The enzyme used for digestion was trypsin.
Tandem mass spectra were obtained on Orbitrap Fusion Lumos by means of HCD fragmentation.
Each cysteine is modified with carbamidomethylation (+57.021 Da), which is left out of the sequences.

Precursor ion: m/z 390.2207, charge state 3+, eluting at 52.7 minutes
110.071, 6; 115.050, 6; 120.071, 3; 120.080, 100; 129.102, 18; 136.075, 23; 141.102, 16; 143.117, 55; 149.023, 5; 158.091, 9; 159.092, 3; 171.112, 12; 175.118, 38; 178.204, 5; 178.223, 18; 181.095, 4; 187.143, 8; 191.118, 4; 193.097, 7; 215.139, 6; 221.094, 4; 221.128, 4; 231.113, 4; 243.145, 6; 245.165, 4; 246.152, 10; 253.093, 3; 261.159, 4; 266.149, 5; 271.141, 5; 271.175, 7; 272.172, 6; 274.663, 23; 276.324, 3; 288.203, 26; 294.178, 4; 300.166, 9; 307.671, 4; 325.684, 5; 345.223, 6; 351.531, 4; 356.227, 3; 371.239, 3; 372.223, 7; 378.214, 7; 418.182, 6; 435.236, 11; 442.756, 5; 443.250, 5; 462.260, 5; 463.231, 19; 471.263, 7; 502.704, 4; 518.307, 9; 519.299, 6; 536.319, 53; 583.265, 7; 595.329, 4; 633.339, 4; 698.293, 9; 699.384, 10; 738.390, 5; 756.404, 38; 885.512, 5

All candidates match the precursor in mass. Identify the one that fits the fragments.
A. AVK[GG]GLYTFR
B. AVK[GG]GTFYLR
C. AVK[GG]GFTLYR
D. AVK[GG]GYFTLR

Answer: D

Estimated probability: 99%
Explained peaks:
120.080  immonium F
136.075  immonium Y
143.117  a2
158.091  y1-17
171.112  b2
175.118  y1
187.143  TL-28 internal
193.097  GY-28 internal
215.139  TL internal
221.094  GY internal
271.175  y2-17
272.172  K[GG]G-28 internal
288.203  y2
300.166  K[GG]G internal
371.239  y3-18
372.223  y3-17
463.231  K[GG]GY internal
518.307  y4-18
536.319  y4
633.339  b5
699.384  y5
738.390  y6-18
756.404  y6